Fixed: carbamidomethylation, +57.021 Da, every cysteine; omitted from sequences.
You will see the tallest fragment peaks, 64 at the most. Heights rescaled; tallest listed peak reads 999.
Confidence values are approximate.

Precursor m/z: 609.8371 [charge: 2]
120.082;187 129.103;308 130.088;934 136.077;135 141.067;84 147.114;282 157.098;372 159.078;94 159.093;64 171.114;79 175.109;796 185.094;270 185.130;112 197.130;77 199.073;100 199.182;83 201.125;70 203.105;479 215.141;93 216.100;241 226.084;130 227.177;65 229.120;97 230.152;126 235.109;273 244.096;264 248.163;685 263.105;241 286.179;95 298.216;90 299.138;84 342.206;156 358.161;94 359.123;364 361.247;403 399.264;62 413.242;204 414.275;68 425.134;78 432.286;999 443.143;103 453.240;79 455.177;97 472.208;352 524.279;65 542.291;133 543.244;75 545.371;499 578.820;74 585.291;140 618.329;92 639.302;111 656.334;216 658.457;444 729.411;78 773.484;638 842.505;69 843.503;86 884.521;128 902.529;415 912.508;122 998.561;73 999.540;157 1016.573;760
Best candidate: TTNEDLIALTK (99%)
Modifications: none
Theoretical neutral mass: 1217.6503 Da
Mass error: +7.6 ppm
Backbone bonds with an ion: 9 of 10
Order not fixed by the main ion series: none
Marked peaks: 129.10 -> y(1)-H2O, 130.09 -> y(1)-NH3, 147.11 -> y(1), 175.11 -> a(2), 185.09 -> b(2)-H2O, 185.13 -> internal IA, 197.13 -> internal LT-H2O, 199.18 -> internal LI-CO, 201.13 -> internal DL-CO, 203.11 -> b(2), 215.14 -> internal LT, 216.10 -> internal TN, 226.08 -> internal NE-H2O, 227.18 -> internal LI, 229.12 -> internal DL, 230.15 -> y(2)-H2O, 244.10 -> internal NE, 248.16 -> y(2), 286.18 -> internal ALT, 298.22 -> internal LIA, 299.14 -> b(3)-H2O, 342.21 -> internal DLI, 358.16 -> internal EDL, 359.12 -> internal NED, 361.25 -> y(3), 399.26 -> internal IALT, 413.24 -> internal DLIA, 414.28 -> y(4)-H2O, 432.29 -> y(4), 472.21 -> internal NEDL, 545.37 -> y(5), 658.46 -> y(6), 773.48 -> y(7), 884.52 -> y(8)-H2O, 902.53 -> y(8), 998.56 -> y(9)-H2O, 999.54 -> y(9)-NH3, 1016.57 -> y(9)

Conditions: Enzymatic digestion was performed using trypsin. Fragmentation by HCD; spectra measured on Orbitrap Fusion Lumos.